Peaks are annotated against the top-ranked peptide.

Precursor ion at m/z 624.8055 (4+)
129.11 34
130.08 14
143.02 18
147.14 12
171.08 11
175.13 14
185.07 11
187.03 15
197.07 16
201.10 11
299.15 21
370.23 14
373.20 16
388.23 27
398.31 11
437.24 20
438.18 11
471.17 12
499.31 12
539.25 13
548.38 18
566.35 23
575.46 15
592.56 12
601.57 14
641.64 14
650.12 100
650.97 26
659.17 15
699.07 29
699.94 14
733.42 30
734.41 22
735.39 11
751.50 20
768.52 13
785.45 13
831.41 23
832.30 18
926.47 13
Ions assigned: 129.11 -> y1-H2O; 143.02 -> b2; 147.14 -> y1; 299.15 -> b4; 370.23 -> a5; 373.20 -> y3; 398.31 -> b5; 499.31 -> b6; 539.25 -> y5-H3PO4; 650.12 -> y12-H3PO4++ or y11++; 699.07 -> y12++; 733.42 -> y7-H3PO4 or y20+++; 785.45 -> b9; 831.41 -> y7
ID: AAVGVTGNDITTPPNKEPPPS(+79.97)PEK
Confidence: near certain
Modified residues: phosphorylation on S21 | Molecular formula: C105H171N28O40P | Precursor mass error: -0.6 ppm | Matched intensity: 46% | Backbone bonds with an ion: 9 of 23 | Species: Mus musculus

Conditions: Derived from Mus musculus. Mass spectrometer: Orbitrap Fusion Lumos. Fragment tolerance: 0.5 m/z.